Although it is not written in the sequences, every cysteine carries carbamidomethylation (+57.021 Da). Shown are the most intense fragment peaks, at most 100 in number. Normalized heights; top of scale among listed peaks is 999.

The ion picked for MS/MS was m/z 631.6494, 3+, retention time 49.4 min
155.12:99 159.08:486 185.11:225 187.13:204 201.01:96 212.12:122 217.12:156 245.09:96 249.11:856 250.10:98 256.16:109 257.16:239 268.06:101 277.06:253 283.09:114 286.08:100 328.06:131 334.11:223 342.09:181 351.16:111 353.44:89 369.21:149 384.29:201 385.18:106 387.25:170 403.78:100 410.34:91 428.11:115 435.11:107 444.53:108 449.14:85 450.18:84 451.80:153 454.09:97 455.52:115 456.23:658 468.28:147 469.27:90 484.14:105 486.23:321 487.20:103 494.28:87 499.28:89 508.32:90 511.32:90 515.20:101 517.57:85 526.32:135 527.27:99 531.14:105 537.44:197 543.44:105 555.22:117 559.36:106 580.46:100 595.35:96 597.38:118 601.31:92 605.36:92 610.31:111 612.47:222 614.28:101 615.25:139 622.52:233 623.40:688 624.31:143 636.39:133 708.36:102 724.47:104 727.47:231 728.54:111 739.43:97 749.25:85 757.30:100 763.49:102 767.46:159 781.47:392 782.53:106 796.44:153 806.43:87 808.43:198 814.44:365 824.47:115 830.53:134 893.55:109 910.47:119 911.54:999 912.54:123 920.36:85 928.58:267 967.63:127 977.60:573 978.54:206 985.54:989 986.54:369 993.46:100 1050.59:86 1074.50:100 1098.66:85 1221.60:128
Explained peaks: 155.12 -> y1, 612.47 -> y6, 727.47 -> y7, 814.44 -> y8, 911.54 -> y9, 1074.50 -> y10, 1221.60 -> y11, 187.13 -> b2, 595.35 -> y6-NH3, 159.08 -> a2, 456.23 -> y4 or y9^2, 728.54 -> y7+i, 912.54 -> y9+i
Top candidate: SVPTSTVFYPSDGVATEK[+8.0142]
Certainty: 98%
Not ruled out: none close
PTMs: a heavy SILAC label on K18
Elemental formula: C78[13C]6H129N17[15N]2O30
Error: -1.6 ppm
Intensity explained: 21%
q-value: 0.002
Protein's organism: Homo sapiens
Neutral mass: 1891.926 Da
Residues the ladder does not order: S1-V2, P3-V7, G13-E17

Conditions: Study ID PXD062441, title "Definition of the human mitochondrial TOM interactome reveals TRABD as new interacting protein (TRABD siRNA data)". The sample analysed here came from Homo sapiens. SILAC-labelled HEK293 Flp-In T-REx cells, siRNA knockdown for 72 h, equal lysate amounts mixed, urea lysis, reduction/alkylation, tryptic in-solution digestion; Vanquish Neo UHPLC coupled to Orbitrap Ascend Tribrid. Conditions of this sample: strain: HEK293 Flp-In T-REx; material: whole cell lysate; medium: SILAC DMEM high glucose with 10% dialyzed FBS; time: 72 h after siRNA transfection; silac mix: TRABD siRNA versus non-targeting siRNA. For digestion, trypsin was used. The instrument was Orbitrap Ascend, and the fragmentation method was HCD. Low-resolution MS/MS; allow 0.5 m/z on fragment masses.